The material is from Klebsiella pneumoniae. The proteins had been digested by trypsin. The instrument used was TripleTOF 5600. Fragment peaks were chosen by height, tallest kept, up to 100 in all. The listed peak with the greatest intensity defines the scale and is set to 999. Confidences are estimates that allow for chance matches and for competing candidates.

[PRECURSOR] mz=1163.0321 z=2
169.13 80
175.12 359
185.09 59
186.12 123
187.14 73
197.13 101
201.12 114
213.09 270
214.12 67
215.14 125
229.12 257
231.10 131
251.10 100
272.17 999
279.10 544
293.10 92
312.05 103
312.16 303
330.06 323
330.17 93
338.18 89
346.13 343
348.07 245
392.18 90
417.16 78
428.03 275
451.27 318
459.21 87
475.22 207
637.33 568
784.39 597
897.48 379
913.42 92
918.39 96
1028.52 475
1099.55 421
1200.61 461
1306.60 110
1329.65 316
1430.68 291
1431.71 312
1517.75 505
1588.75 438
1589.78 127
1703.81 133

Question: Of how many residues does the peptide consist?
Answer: Number of residues: 20.

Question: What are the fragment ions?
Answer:
ion	m/z
y1	175.12
y2	338.18
y3	451.27
y5	637.33
y6	784.39
y7	897.48
y8	1028.52
y9	1099.55
y10	1200.61
y11	1329.65
y12	1430.68
y13	1517.75
y14	1588.75
y15	1703.81
b2	279.10
b3	392.18
b4-H2O	475.22
a2	251.10
internal LT-CO	187.14
internal LT-H2O	197.13
internal DL-CO	201.12
internal TE-H2O	213.09
internal LT	215.14
internal DL	229.12
internal TE	231.10
internal DLT-H2O	312.16
internal DLT	330.17
internal TED	346.13
internal TEDA	417.16
internal DLTE	459.21

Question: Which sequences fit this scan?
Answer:
- YDLTEDASTETAMLFGELYR: 99%

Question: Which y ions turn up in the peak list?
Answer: y1, y2, y3, y5, y6, y7, y8, y9, y10, y11, y12, y13, y14 and y15.

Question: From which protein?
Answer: Tellurium resistance protein TerD (A0A8B0SVD3), residues 145 to 164 (shared; other genes: 6).

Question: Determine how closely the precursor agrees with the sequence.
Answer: The mass error is -0.9 ppm, as the calculated m/z is 1163.0332.